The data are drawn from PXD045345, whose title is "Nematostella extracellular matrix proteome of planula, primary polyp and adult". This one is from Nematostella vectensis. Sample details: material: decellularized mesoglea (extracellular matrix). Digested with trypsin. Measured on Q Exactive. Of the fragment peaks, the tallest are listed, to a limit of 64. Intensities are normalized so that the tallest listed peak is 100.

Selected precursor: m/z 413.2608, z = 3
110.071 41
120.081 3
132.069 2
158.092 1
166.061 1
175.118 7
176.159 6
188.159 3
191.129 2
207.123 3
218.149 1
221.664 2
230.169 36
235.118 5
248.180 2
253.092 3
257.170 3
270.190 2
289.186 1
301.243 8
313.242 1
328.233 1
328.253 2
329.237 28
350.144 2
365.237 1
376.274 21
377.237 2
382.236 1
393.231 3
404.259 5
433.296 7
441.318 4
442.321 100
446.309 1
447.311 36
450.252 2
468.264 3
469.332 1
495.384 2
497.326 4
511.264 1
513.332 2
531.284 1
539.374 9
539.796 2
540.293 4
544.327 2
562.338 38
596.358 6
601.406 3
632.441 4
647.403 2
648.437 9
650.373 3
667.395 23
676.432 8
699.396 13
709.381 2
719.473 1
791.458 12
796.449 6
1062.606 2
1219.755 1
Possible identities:
- (tmt)-VLPHDAK(tmt) (0.99)
Mods: a TMT 6/10/11-plex tag on the N-terminus and a TMT 6/10/11-plex tag on K7
Chemical formula: C51[13C]8H98N12[15N]2O14
Calculated mass: 1236.7596 Da
Intensity explained: 74%
From protein: Sperm-associated antigen 6 (NEMVEDRAFT_v1g184716, A7S260)
Location: 439-445
Species: Nematostella vectensis
Order not fixed by the main ion series: none
Matched peaks:
| m/z | ion |
|---|---|
| 110.07 | imm H |
| 207.12 | int PH-CO |
| 230.17 | intact tag |
| 235.12 | int PH |
| 253.09 | int HD |
| 301.24 | a1+ |
| 329.24 | b1+ |
| 350.14 | int PHD |
| 376.27 | y1+ |
| 442.32 | b2+ |
| 447.31 | y2+ |
| 539.37 | b3+ |
| 544.33 | y3-H2O+ |
| 562.34 | y3+ |
| 648.44 | a4+ |
| 676.43 | b4+ |
| 699.40 | y4+ |
| 791.46 | b5+ |
| 796.45 | y5+ |